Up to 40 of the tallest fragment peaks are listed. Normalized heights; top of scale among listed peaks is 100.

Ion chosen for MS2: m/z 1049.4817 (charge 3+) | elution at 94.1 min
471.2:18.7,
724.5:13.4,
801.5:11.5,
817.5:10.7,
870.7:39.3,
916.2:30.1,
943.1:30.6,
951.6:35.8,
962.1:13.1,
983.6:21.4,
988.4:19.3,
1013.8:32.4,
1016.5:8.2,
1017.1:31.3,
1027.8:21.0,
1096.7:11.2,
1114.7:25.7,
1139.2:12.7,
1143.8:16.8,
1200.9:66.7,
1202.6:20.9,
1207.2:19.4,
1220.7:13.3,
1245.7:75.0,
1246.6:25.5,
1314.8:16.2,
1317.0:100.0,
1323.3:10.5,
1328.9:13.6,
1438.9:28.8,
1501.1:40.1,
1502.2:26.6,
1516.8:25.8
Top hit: LTEDEVEK(+57.02)LMAGQEDSNGC(+57.02)INYEAFVK
ID confidence: 10%
Next best: LTED(+57.02)EVEKLMAGQEDSNGC(+57.02)INYEAFVK [5%]; LTE(+57.02)DEVEKLMAGQEDSNGC(+57.02)INYEAFVK [5%]; LTEDE(+57.02)VEKLMAGQEDSNGC(+57.02)INYEAFVK [5%]
Neutral mass: 3145.423 Da
Marked peaks for the leading candidate:
471.2:18.7 ?,
724.5:13.4 ?,
801.5:11.5 ?,
817.5:10.7 ?,
870.7:39.3 y7,
916.2:30.1 y16^2,
943.1:30.6 ?,
951.6:35.8 y17^2,
962.1:13.1 ?,
983.6:21.4 y8,
988.4:19.3 ?,
1013.8:32.4 ?,
1016.5:8.2 ?,
1017.1:31.3 y18^2,
1027.8:21.0 ?,
1096.7:11.2 b9-18,
1114.7:25.7 b9,
1139.2:12.7 b20^2,
1143.8:16.8 y9,
1200.9:66.7 y10,
1202.6:20.9 ?,
1207.2:19.4 ?,
1220.7:13.3 ?,
1245.7:75.0 b10,
1246.6:25.5 b10 iso1,
1314.8:16.2 y11,
1317.0:100.0 b11,
1323.3:10.5 ?,
1328.9:13.6 ?,
1438.9:28.8 ?,
1501.1:40.1 b26^2,
1502.2:26.6 ?,
1516.8:25.8 y13

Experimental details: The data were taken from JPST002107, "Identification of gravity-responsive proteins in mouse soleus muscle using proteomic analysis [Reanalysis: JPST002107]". Derived from Mus musculus. Conditions of this sample: strain: C57BL/6J; material: soleus muscle; treatment: spaceflight. Enzymatic digestion was performed using trypsin. Recorded on LTQ Orbitrap Elite. Fragments were measured at unit resolution, so match them within 0.5 m/z.